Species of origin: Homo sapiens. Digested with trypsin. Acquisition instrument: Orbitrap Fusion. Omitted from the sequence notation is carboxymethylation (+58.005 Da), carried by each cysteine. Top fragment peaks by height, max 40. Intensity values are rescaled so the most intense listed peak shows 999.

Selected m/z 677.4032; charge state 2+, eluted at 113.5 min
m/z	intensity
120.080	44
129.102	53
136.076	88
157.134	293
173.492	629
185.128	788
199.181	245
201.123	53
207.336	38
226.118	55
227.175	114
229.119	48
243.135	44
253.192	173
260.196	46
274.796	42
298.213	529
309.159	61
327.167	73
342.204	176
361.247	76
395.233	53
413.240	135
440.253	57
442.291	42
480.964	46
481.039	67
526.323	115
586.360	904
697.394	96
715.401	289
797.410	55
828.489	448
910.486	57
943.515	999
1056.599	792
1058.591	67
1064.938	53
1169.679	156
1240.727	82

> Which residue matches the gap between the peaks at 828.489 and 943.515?
The step is 115.026; aspartate (D) has residue mass 115.027 and matches it.

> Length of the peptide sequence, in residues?
It has 12 residues.

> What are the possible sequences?
IAILDIEPQTLK 99%

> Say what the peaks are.
129.102 y1-H2O+, 157.134 a2+, 185.128 b2+, 199.181 IL-CO internal, 201.123 LD-CO internal, 226.118 PQ internal, 227.175 IL internal, 229.119 LD internal, 243.135 IE internal, 260.196 y2+, 298.213 b3+, 309.159 PQT-H2O internal, 327.167 PQT internal, 342.204 ILD internal, 361.247 y3+, 413.240 AILD internal, 440.253 PQTL internal, 526.323 b5+, 586.360 y5+, 697.394 y6-H2O+, 715.401 y6+, 828.489 y7+, 943.515 y8+, 1056.599 y9+, 1169.679 y10+, 1240.727 y11+

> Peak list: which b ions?
b2, b3 and b5.

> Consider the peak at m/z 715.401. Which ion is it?
m/z 715.401 represents y6+, namely the last 6 residues (EPQTLK), charge 1+.

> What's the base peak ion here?
The annotation at m/z 943.515 is y8+, which stands for the last 8 residues (DIEPQTLK), charge 1+.